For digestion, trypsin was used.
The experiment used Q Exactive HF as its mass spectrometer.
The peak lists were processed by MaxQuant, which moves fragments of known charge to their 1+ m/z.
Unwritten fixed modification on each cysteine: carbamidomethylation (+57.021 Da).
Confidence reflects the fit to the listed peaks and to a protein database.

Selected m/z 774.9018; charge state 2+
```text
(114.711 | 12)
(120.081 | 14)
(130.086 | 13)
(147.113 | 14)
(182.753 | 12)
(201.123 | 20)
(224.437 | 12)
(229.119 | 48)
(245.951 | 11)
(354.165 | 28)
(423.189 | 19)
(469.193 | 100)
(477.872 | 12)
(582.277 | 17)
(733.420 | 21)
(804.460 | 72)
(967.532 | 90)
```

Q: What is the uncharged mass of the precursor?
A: From (m/z − 1.00728) × 2 we get 1547.789 Da.

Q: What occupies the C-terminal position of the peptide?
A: Lysine, i.e. K.

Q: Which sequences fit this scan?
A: [-17.0265]-QELDIYASICLIK (high, 99%)

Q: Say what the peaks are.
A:
130.086,y1-NH3
147.113,y1
201.123,int. SI
229.119,int. LD
354.165,b3
469.193,b4
582.277,b5
733.420,y6
804.460,y7
967.532,y8